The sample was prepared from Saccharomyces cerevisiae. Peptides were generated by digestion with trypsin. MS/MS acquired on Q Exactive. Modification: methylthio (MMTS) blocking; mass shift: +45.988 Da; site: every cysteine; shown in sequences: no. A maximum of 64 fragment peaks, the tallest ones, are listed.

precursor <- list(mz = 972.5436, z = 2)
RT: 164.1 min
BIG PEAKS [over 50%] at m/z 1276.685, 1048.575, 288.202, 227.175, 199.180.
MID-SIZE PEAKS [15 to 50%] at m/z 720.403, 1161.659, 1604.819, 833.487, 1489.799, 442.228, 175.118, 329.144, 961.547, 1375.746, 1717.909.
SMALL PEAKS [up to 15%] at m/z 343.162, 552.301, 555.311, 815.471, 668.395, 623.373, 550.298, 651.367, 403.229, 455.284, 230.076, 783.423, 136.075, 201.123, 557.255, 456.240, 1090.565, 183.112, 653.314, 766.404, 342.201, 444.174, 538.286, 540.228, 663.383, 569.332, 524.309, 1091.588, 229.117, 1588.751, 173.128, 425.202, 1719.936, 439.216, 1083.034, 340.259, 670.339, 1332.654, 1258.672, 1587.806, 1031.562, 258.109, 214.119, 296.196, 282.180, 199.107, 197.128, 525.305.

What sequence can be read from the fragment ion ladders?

The precursor appears at m/z 972.5436 with charge 2+; its neutral mass is 1943.073 Da.

y ions, from the C-terminus, starting at water plus a proton (19.018):
y1 175.118: +156.100 = R
y2 288.202: +113.084 = L/I
y3 403.229: +115.027 = D
y4 550.298: +147.069 = F
y5 663.383: +113.085 = L/I
y6 720.403: +57.020 = G
y7 833.487: +113.084 = L/I
y8 961.547: +128.060 = Q
y9 1048.575: +87.028 = S
y10 1161.659: +113.084 = L/I
y11 1276.685: +115.026 = D
y12 1375.746: +99.061 = V
y13 1489.799: +114.053 = N
y14 1604.819: +115.020 = D
y15 1717.909: +113.090 = L/I
From the last y ion to the intact peptide (MH+): 226.17 = a gap consistent with L/I + L/I

b fragments, read from the N-terminus, starting with one proton (1.007):
b2 227.175: +226.168 = a gap consistent with L/I + L/I
b3 340.259: +113.084 = L/I
b4 455.284: +115.025 = D
b5 569.332: +114.048 = N
b6 668.395: +99.063 = V
b7 783.423: +115.028 = D

Result: [gap 226.168]LDNVDLSQLGLFDLR, incomplete where a mass is shown. Each L may be isoleucine.

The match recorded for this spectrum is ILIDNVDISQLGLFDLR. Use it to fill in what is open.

The gap of 226.168 is IL, calculated 226.168.
Calculated mass 1943.073 Da; observed 1943.073 Da.

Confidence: 99%
Marked peaks: {"y11": 1276.685, "y9": 1048.575, "y2": 288.202, "b2": 227.175, "a2": 199.180, "y6": 720.403, "y10": 1161.659, "y14": 1604.819, "y7": 833.487, "y13": 1489.799, "IDNV internal": 442.228, "y1": 175.118, "DNV internal": 329.144, "y8": 961.547, "y12": 1375.746, "y15": 1717.909, "IDN internal": 343.162, "b5-NH3": 552.301, "y7-H2O": 815.471, "b6": 668.395, "y4": 550.298, "b6-NH3": 651.367, "y3": 403.229, "b4": 455.284, "DN internal": 230.076, "b7": 783.423, "IS internal": 201.123, "IS-H2O internal": 183.112, "b7-NH3": 766.404, "LID internal": 342.201, "DNVD internal": 444.174, "y5": 663.383, "b5": 569.332, "ID internal": 229.117, "IS-CO internal": 173.128, "b3": 340.259, "y11-H2O": 1258.672, "y14-NH3": 1587.806, "NV internal": 214.119}